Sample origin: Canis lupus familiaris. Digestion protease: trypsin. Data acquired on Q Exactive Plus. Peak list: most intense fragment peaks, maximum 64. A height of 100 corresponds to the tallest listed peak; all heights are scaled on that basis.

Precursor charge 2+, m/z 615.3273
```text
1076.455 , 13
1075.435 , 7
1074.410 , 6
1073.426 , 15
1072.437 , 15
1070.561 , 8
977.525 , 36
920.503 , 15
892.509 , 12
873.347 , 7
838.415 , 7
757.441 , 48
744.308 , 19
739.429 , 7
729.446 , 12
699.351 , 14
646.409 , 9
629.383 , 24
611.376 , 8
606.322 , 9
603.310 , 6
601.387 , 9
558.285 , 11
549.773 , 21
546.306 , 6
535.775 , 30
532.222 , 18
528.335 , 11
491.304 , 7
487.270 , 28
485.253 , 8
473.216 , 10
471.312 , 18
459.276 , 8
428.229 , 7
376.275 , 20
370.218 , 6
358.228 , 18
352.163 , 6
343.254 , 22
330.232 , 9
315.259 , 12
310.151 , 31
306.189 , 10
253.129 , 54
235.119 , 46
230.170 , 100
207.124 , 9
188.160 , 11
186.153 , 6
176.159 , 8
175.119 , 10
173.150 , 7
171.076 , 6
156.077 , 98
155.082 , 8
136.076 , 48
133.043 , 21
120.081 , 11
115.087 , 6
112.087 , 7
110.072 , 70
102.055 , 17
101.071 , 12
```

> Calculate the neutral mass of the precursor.
1228.640 Da, which is the difference m/z − 1.00728 multiplied by 2.

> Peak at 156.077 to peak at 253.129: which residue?
The peaks are 97.052 apart, matching proline (P) with residue mass 97.053.

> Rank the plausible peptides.
[TMT6plex]-LQGTQYGPH
Conf.: near certain, 99%

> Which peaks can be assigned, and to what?
Imm-Q (101.071), Imm-H (110.072), Imm-Y (136.076), GP internal (155.082), y1 (156.077), cleaved tag (230.170), y2-H2O (235.119), y2 (253.129), y3 (310.151), a1 (315.259), b1 (343.254), b2 (471.312), y4 (473.216), b3 (528.335), a4 (601.387), p-H2O^2 (606.322), b4-H2O (611.376), b4 (629.383), a5 (729.446), b5-H2O (739.429), b5 (757.441), a6 (892.509), b6 (920.503), b7 (977.525)